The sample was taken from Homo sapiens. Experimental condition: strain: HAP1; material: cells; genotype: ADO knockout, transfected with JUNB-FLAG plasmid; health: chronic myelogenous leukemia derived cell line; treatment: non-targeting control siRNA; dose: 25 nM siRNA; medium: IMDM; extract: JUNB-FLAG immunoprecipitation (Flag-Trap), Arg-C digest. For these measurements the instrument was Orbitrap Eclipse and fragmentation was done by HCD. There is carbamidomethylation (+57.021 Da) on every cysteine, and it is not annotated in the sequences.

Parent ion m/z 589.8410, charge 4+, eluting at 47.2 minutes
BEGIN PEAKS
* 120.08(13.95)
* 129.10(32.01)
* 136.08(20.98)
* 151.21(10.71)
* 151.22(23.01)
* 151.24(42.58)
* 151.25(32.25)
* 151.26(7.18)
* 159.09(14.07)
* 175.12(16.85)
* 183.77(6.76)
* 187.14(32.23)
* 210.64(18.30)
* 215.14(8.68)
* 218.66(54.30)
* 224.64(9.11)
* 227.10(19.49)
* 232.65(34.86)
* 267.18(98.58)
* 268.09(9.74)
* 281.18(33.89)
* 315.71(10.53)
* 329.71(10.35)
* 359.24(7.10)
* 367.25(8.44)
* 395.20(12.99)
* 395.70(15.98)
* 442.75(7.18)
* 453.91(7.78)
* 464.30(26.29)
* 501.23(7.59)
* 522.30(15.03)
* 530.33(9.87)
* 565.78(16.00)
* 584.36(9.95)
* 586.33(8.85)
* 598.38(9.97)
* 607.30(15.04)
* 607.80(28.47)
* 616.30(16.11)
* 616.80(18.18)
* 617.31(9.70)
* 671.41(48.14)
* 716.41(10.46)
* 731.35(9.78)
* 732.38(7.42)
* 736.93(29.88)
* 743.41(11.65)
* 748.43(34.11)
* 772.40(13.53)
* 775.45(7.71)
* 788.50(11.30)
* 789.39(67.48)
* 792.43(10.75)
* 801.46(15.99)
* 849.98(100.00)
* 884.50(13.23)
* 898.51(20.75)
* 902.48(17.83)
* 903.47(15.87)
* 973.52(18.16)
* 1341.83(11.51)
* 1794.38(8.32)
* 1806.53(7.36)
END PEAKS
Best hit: LPRPPPPEMPESLKKKLGLTQ
Probability: 0.90
Mods: none | Elemental formula: C107H182N28O29S | Theoretical neutral mass: 2355.3348 Da | Error: +0.0 ppm | Intensity explained: 29% | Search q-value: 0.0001
Assigned peaks: 232.65 is b4^2 | 281.18 is b5^2 | 329.71 is b6^2 | 367.25 is b3 | 442.75 is b8^2 | 464.30 is b4 | 671.41 is y12^2 | 736.93 is y13^2 | 748.43 is y20^3 | 801.46 is y14^2 | 849.98 is y15^2 | 884.50 is b8 | 898.51 is y16^2